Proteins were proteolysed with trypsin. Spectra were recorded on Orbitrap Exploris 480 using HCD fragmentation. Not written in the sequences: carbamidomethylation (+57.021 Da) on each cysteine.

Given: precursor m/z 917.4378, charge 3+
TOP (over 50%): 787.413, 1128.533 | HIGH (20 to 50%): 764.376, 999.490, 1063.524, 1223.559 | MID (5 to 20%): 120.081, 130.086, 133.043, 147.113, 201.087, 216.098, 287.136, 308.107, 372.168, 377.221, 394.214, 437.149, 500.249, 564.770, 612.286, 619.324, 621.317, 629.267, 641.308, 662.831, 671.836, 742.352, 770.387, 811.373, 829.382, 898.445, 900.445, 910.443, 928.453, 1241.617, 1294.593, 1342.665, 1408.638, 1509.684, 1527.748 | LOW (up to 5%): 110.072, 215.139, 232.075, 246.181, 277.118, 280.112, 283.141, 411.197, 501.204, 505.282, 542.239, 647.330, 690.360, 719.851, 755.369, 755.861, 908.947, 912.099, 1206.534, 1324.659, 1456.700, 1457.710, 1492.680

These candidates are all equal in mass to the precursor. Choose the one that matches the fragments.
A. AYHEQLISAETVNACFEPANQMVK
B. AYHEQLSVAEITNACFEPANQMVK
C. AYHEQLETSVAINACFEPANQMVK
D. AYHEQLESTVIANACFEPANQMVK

B: AYHEQLSVAEITNACFEPANQMVK.

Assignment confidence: almost certain
Assigned peaks: y7 787.413, b10 1128.533, y9 1063.524, y10 1223.559, b14++ 764.376, b9 999.490, b8-H2O 910.443, b11 1241.617, b6 742.352, b8 928.453, y11 1294.593, b10++ 564.770, y12 1408.638, y1 147.113, b12++ 671.836, b12-H2O++ 662.831, b7 829.382, y13 1509.684, b5 629.267, y7++ 394.214, b14 1527.748, y8-H2O 898.445, y5 619.324, CFE internal 437.149, TNA internal 287.136, AE internal 201.087, b9++ 500.249, TN internal 216.098, immonium C(cam) 133.043, b7-H2O 811.373, y3 377.221, y1-NH3 130.086, b12 1342.665, CF internal 308.107, PANQMV internal 641.308, y7-NH3 770.387, b11++ 621.317, y10++ 612.286, b3 372.168, immonium F 120.081, PANQ internal 411.197, b12-H2O 1324.659, y2 246.181, b4 501.204, y4 505.282, CF-CO internal 280.112, y10-NH3 1206.534, PANQM internal 542.239, b14-H2O++ 755.369, b14-NH3++ 755.861, IT internal 215.139, b13-H2O++ 719.851, y6 690.360, FE internal 277.118, AC internal 232.075, b13 isotope 1457.710, immonium H 110.072, PAN internal 283.141, b13 1456.700